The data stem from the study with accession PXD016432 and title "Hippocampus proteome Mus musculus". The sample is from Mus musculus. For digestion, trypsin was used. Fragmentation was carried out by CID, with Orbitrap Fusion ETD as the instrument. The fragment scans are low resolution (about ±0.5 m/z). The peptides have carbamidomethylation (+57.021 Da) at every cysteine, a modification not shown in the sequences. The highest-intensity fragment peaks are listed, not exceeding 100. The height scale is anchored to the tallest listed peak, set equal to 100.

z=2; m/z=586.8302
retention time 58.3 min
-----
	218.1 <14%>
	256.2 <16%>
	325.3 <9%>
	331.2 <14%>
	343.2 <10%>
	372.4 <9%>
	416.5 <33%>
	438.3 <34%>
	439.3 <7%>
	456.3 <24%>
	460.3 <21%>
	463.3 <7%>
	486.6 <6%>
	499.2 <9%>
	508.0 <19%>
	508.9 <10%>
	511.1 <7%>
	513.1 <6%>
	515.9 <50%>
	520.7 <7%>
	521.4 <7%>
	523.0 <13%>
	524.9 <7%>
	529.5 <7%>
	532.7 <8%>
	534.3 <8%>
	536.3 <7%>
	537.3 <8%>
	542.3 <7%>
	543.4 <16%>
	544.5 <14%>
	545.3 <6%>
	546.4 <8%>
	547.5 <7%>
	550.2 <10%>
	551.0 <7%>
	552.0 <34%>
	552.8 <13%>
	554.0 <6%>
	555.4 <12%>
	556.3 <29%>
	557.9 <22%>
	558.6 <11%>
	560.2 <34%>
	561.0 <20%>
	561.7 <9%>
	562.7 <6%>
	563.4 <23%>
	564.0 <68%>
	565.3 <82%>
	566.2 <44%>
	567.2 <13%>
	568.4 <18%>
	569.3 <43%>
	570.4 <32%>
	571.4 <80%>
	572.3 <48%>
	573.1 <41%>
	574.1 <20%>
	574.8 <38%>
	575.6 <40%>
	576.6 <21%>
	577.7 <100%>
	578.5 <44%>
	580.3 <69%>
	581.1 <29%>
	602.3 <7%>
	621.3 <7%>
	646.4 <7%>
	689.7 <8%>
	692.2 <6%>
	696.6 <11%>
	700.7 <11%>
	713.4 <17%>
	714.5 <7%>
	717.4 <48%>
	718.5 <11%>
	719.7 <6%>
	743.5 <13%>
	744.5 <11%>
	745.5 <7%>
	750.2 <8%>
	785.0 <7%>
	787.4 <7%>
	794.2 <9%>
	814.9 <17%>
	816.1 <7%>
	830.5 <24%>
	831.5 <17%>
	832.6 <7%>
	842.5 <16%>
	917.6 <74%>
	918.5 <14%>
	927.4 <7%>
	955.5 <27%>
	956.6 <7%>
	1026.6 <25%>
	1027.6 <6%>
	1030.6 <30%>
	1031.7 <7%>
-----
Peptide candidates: {"[+43.0058]-VLSLQEEIAK": "likely"}
Fragment ions: {"y2": 218.1, "b2": 256.2, "b3-H2O": 325.3, "y3": 331.2, "b3": 343.2, "b4-H2O": 438.3, "b4": 456.3, "y4": 460.3, "y9^2": 515.9, "precursor-H2O^2": 577.7, "b6": 713.4, "b6 M+1": 714.5, "y6": 717.4, "y6 M+1": 718.5, "y7": 830.5, "y7 M+1": 831.5, "b7": 842.5, "y8": 917.6, "y8 M+1": 918.5, "b8": 955.5, "b8 M+1": 956.6, "b9": 1026.6, "b9 M+1": 1027.6, "y9": 1030.6, "y9 M+1": 1031.7}